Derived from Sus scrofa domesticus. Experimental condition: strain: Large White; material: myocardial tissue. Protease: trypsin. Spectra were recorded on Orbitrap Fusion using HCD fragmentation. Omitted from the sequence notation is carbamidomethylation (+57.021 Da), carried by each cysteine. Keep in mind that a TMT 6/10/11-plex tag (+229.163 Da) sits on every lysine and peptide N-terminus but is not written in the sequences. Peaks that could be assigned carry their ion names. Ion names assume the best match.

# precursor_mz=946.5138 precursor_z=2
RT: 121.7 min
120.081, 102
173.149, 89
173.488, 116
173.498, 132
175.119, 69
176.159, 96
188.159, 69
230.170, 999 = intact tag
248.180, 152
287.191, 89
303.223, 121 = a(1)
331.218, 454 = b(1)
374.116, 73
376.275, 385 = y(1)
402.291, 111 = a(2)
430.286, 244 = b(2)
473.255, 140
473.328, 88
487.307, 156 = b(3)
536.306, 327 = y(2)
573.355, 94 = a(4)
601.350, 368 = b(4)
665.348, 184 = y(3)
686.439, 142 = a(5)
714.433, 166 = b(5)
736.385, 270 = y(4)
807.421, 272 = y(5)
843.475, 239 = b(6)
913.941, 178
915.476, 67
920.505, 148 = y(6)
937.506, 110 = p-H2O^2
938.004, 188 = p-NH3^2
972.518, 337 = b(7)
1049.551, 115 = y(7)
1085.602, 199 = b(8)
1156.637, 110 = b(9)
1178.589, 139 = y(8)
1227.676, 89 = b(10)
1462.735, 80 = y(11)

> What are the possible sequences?
TVGNIEELAAECK, almost certain, 99%

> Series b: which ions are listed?
b1, b2, b3, b4, b5, b6, b7, b8, b9 and b10.

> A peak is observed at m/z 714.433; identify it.
The signal at m/z 714.433 corresponds to b(5), namely the first 5 residues (TVGNI), charge 1+.

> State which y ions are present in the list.
y1, y2, y3, y4, y5, y6, y7, y8 and y11.